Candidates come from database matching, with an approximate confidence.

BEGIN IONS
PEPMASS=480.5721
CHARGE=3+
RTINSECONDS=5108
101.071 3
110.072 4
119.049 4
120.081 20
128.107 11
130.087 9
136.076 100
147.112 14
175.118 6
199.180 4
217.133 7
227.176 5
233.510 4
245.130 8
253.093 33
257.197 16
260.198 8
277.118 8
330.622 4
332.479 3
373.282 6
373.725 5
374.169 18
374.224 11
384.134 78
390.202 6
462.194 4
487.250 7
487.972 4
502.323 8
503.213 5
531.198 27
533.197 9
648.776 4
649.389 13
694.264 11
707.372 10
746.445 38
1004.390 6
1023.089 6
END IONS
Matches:
- DHMFYPFELLK, 99%
Formula: C70H98N14O17S; Explained intensity: 79%; Backbone bonds with an ion: 9 of 10; Measured neutral mass: 1438.694 Da; Order taken from the database: D1-H2
Peak labels: 147.11: y1, 260.20: y2, 373.28: y3, 502.32: y4, 649.39: y5, 746.45: y6, 373.73: y6^2+, 253.09: b2, 384.13: b3, 531.20: b4, 694.26: b5, 130.09: y1-NH3, 199.18: internal-LL-CO, 217.13: internal-PF-CO, 227.18: internal-LL, 245.13: internal-PF, 277.12: internal-FE, 374.17: internal-PFE, 390.20: internal-FEL, 110.07: imm H, 120.08: imm F, 136.08: imm Y

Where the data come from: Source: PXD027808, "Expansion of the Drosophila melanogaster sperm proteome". Taxon: Drosophila melanogaster. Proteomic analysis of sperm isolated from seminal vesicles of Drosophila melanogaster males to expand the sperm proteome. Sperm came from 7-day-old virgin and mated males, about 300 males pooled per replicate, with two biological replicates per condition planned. Proteolysis was carried out with trypsin. Measurements were performed with Q Exactive as the instrument.